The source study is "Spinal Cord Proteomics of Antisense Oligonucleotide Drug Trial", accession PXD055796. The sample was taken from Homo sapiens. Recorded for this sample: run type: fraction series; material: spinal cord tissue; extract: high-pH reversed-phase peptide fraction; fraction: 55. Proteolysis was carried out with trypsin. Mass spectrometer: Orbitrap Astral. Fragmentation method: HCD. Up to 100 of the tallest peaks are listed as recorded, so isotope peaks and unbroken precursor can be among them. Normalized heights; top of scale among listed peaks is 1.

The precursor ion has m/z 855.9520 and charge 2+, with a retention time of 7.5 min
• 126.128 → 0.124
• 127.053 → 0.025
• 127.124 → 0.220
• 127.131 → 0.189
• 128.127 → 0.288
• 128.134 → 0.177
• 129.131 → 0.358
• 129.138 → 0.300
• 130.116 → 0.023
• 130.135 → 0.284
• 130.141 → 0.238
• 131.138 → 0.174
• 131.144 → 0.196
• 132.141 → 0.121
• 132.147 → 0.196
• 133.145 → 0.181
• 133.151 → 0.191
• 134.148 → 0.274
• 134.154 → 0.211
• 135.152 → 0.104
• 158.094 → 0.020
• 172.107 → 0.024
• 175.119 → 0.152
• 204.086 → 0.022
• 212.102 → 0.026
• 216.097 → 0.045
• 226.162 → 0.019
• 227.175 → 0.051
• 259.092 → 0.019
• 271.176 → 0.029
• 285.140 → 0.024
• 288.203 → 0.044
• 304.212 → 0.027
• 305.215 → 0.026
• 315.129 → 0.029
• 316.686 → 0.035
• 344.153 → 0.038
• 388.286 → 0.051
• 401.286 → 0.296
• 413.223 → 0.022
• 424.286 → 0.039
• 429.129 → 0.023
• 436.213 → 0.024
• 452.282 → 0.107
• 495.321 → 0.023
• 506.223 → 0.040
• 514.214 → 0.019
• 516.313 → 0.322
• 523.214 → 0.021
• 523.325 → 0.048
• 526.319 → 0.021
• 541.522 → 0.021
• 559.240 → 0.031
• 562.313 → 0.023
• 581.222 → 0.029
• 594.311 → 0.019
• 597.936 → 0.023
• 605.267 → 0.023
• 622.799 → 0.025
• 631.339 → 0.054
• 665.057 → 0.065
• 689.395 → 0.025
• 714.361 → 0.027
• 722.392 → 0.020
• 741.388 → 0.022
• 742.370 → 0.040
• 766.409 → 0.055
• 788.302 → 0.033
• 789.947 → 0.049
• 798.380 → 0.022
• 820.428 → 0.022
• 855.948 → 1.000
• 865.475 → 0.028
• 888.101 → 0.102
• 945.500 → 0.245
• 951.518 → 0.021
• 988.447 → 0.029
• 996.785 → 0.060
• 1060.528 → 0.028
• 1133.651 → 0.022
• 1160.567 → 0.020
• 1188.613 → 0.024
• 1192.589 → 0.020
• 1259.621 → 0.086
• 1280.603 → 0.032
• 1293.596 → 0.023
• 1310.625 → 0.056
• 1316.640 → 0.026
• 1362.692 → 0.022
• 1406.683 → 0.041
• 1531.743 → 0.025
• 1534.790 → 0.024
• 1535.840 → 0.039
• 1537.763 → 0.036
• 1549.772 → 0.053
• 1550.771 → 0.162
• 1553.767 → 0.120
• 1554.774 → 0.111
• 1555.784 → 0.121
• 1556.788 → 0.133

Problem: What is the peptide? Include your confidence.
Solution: [TMTpro]-FAQDVSQDDLIR
Confidence: high, 99%
Competing matches: nothing close

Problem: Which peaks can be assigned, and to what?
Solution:
- tag reporter, 126.128
- tag reporter, 127.124
- tag reporter, 127.131
- tag reporter, 128.127
- tag reporter, 128.134
- tag reporter, 129.131
- tag reporter, 129.138
- tag reporter, 130.135
- tag reporter, 130.141
- tag reporter, 131.138
- tag reporter, 131.144
- tag reporter, 132.141
- tag reporter, 132.147
- tag reporter, 133.145
- tag reporter, 133.151
- tag reporter, 134.148
- tag reporter, 134.154
- tag reporter, 135.152
- y1-NH3, 158.094
- y1, 175.119
- SQ internal, 216.097
- LI internal, 227.175
- y2-NH3, 271.176
- y2, 288.203
- tag ion, 305.215
- AQD internal, 315.129
- y3, 401.286
- a1, 424.286
- b1, 452.282
- a2, 495.321
- y4, 516.313
- b2, 523.325
- y5, 631.339
- y6-H2O, 741.388
- y6-NH3, 742.370
- b4, 766.409
- precursor²⁺, 855.948
- b5, 865.475
- y8, 945.500
- y9, 1060.528
- y11, 1259.621
- b9-NH3, 1293.596
- b9, 1310.625
- b10-NH3, 1406.683

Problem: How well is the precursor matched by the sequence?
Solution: The computed m/z is 855.9527; the error is therefore -0.9 ppm.